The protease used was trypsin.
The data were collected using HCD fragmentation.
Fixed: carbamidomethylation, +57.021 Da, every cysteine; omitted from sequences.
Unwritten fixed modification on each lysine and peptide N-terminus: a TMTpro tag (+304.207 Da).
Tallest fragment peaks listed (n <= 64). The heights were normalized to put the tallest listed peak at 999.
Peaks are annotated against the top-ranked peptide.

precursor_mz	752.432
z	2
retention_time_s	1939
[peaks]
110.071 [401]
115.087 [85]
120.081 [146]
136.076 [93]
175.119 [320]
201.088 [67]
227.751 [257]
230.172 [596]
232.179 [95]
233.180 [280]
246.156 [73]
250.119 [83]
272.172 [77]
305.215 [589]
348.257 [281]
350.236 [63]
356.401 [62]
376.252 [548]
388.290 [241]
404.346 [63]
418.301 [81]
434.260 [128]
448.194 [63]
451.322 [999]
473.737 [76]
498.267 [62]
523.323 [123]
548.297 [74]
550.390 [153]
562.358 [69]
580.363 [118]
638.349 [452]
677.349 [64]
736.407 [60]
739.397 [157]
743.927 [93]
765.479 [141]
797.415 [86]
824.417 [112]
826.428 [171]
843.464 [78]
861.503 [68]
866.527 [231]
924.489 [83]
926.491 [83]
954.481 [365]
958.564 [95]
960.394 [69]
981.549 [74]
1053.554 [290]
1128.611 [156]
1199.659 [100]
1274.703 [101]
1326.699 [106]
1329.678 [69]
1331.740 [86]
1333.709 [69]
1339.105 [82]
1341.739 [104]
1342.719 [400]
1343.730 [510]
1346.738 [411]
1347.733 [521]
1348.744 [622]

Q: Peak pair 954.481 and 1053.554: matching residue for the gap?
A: A gap of 99.073 fits valine (V), residue mass 99.068.

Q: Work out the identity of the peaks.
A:
451.322: y1
305.215: tag ion
376.252: b1
638.349: b3
954.481: b6
1053.554: b7
348.257: a1
866.527: y5
826.428: b5
739.397: b4
1128.611: y7
550.390: y2
120.081: imm F
765.479: y4
523.323: b2
743.927: prec-NH3^2
926.491: a6
981.549: y6

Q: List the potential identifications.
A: AFDTSQVK
Confidence: very likely
Alternative assignments: none

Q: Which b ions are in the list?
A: b1, b2, b3, b4, b5, b6 and b7.

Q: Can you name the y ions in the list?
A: y1, y2, y4, y5, y6 and y7.

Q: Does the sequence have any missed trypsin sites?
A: No missed sites.

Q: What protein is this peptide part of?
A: Spectrin alpha chain, non-erythrocytic 1 (SPTAN1, Q13813), residues 1729 to 1736.